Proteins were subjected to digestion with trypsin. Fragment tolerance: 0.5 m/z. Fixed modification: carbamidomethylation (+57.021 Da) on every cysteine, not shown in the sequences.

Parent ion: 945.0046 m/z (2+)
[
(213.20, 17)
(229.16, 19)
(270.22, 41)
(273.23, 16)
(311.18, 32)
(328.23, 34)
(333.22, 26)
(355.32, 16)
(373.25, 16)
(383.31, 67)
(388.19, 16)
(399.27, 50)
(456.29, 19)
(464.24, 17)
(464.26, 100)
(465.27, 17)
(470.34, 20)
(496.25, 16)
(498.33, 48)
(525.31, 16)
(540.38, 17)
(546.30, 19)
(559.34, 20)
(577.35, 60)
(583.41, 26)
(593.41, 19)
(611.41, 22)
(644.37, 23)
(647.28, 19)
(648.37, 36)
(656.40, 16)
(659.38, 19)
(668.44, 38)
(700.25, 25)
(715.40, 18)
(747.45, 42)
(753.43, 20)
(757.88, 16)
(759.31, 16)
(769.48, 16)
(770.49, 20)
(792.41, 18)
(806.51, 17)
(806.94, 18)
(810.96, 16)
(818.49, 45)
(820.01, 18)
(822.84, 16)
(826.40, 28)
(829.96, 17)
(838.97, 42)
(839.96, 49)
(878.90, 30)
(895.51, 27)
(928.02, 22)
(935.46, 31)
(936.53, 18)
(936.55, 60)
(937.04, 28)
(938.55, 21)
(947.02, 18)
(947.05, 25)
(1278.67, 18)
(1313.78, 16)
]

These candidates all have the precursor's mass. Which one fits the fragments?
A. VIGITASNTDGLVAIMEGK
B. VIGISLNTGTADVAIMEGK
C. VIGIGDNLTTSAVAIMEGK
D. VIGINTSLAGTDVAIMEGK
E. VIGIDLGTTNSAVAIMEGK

Candidate E, VIGIDLGTTNSAVAIMEGK. The matched b and y ions number 11 for A, 14 for B, 12 for C, 12 for D and 17 for E.

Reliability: 0.99
Peak annotations: 213.20 is b2+ | 270.22 is b3+ | 333.22 is y3+ | 355.32 is a4+ | 383.31 is b4+ | 464.26 is y4+ | 465.27 is y4+ isotope | 470.34 is a5+ | 498.33 is b5+ | 559.34 is y5-H2O+ | 577.35 is y5+ | 583.41 is a6+ | 593.41 is b6-H2O+ | 611.41 is b6+ | 648.37 is y6+ | 668.44 is b7+ | 747.45 is y7+ | 769.48 is b8+ | 818.49 is y8+ | 838.97 is y17++ | 895.51 is y18++ | 1278.67 is y13+